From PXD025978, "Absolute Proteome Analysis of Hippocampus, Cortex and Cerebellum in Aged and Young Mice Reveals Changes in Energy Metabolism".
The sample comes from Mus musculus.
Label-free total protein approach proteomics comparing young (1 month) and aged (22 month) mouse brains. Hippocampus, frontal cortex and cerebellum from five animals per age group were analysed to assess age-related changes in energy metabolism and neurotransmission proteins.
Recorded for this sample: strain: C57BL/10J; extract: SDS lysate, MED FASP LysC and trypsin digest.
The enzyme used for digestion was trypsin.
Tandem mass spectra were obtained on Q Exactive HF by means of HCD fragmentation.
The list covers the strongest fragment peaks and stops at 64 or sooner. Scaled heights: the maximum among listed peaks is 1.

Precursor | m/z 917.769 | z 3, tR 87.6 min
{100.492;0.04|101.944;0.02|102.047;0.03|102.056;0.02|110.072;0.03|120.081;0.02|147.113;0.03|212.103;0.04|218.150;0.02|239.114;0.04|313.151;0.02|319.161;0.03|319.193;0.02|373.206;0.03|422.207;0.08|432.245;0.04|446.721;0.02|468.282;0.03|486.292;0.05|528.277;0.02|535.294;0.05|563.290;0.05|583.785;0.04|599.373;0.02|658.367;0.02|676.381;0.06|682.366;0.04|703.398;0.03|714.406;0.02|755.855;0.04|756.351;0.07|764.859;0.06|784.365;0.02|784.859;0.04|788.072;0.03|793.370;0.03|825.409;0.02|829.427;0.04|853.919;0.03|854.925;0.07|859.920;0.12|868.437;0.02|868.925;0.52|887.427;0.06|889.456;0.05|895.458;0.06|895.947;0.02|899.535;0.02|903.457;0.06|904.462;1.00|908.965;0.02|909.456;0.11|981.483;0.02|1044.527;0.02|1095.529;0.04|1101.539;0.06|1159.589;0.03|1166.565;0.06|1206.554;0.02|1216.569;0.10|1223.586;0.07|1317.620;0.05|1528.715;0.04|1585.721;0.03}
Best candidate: HTGPGILSM(ox)ANAGPNTN(deam)GSQFFICTAK
Match confidence: 99%
Mods: oxidation on M9 and deamidation on N17
Formula: C118H183N33O39S2
Explained intensity: 36%
Bonds covered: 17 of 26
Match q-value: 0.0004
Protein match: Peptidyl-prolyl cis-trans isomerase A (Ppia, P17742)
Organism: Mus musculus
Matched peaks: 147.113 is y1, 218.150 is y2, 422.207 is y4, 535.294 is y5, 682.366 is y6, 829.427 is y7, 1044.527 is y9, 1101.539 is y10, 1216.569 is y11, 1317.620 is y12, 1528.715 is y14, 764.859 is y14²⁺, 1585.721 is y15, 793.370 is y15²⁺, 239.114 is b2, 563.290 is b6, 676.381 is b7, 981.483 is b10, 1095.529 is b11, 1166.565 is b12, 583.785 is b12²⁺, 1223.586 is b13, 755.855 is y14-H2O²⁺, 756.351 is y14-NH3²⁺, 784.365 is y15-H2O²⁺, 784.859 is y15-NH3²⁺, 658.367 is b7-H2O, 373.206 is b8-H2O²⁺, 446.721 is b9-H2O²⁺, 1159.589 is b13-CH4SO, 1206.554 is b13-NH3, 212.103 is int GPG, 313.151 is int PNT, 468.282 is int PGILS, 110.072 is H immonium, 120.081 is F immonium